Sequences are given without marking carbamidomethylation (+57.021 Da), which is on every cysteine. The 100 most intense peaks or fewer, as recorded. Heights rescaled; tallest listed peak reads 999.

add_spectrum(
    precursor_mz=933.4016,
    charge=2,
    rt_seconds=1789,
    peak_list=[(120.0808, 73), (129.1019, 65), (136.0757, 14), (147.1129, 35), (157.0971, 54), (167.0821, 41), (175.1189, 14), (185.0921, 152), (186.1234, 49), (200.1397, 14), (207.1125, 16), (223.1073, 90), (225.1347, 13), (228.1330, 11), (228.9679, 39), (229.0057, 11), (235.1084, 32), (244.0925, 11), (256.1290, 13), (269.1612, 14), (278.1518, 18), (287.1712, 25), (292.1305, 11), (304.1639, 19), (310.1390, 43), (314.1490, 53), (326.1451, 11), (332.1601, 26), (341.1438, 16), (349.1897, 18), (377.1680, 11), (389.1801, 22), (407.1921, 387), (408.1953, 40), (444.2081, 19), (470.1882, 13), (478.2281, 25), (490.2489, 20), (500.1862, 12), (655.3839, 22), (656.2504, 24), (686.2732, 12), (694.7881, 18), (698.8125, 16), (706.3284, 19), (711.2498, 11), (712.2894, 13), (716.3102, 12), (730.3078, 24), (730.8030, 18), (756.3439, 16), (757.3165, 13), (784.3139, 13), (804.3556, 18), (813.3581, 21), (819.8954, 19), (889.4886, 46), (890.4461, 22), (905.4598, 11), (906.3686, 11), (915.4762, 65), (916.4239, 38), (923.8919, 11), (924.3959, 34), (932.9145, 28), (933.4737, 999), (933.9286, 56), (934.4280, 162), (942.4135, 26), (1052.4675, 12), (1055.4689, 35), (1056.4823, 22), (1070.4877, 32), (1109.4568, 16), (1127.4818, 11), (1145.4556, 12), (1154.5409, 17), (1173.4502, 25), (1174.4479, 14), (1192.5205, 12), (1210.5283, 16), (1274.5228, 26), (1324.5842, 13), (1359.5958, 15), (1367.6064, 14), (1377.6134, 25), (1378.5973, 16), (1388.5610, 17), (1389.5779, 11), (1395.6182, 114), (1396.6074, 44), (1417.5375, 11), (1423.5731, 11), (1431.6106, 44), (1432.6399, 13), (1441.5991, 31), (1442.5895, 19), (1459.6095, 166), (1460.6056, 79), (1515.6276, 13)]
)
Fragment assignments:
y2	223.1073
y3	310.1390
y4	407.1921
y5	478.2281
y11	924.3959
b2	186.1234
b3	287.1712
b8	756.3439
b10	942.4135
b13	1127.4818
b14	1274.5228
b16	1388.5610
b16^2+	694.7881
b17	1459.6095
b17^2+	730.3078
y3-18	292.1305
y4-18	389.1801
y11-18	906.3686
y18-64	1515.6276
b3-18	269.1612
b12-18	1052.4675
b14-64	1210.5283
b16-17^2+	686.2732
b17-64	1395.6182
b17-18	1441.5991
a17	1431.6106
internal PS-28	157.0971
internal PS-18	167.0821
internal PS	185.0921
internal SF-28	207.1125
internal SF	235.1084
internal GGE	244.0925
internal TPG	256.1290
internal PSF-18	314.1490
internal PSF	332.1601
internal PGGE	341.1438
internal PGGEE	470.1882
F immonium	120.0808
y4 isotope	408.1953
b17^2+ isotope	730.8030
b17 isotope	1460.6056
Match: GKTPGGEEGEGAGM[Oxidation]GGAPSFG
Match confidence: confident, 99%
Mods: oxidation on M14 | Molecular formula: C76H116N22O31S | Precursor error: -0.6 ppm | Intensity explained: 45% | Bonds covered: 10 of 20 | Neutral mass: 1864.789 Da | Residues the ladder does not order: G1-K2, P4-E8, G9-E10, G11-G13, F20-G21

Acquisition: The sample: organism: Metallosphaera javensis; material: whole cells; treatment: none (host monoculture). Proteins were proteolysed with trypsin. Instrument and fragmentation method: Orbitrap Exploris 480, HCD.